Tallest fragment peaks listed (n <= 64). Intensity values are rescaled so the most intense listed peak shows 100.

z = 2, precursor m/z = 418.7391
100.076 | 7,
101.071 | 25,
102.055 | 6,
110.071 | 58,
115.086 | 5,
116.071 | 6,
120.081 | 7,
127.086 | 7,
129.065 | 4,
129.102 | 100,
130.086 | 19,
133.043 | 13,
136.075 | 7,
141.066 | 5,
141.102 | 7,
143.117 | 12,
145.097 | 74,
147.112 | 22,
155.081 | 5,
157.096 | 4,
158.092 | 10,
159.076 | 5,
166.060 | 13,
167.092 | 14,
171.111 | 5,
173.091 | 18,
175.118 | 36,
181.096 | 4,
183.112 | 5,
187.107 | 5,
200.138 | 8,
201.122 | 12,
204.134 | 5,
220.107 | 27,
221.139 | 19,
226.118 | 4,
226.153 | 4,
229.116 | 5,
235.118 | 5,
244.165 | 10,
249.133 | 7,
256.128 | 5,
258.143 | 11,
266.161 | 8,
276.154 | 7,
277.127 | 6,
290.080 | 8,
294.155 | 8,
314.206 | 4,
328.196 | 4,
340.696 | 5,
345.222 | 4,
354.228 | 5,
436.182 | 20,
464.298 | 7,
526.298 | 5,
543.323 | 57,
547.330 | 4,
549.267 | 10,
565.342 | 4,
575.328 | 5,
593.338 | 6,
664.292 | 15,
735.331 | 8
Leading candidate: [Carbamidomethyl]-VHPTGIR
How sure: 70%
Also possible: VH[Carbamidomethyl]PTGIR 15%; something unlisted 15%
Same sequence; the site is what is uncertain.
Matched peaks, taking the likeliest candidate: a(1) at 129.102, imm. H at 110.071, y(5) at 543.323, y(1) at 175.118, b(5) at 549.267, y(1)-17 at 158.092, b(2) at 294.155, a(2) at 266.161, PTG internal at 256.128, y(6)^2+ at 340.696, y(5)-17 at 526.298, y(3) at 345.222, b(1) at 157.096, y(3)-17 at 328.196

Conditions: The peptides result from digestion with trypsin. Data were collected with HCD fragmentation on Q Exactive HF.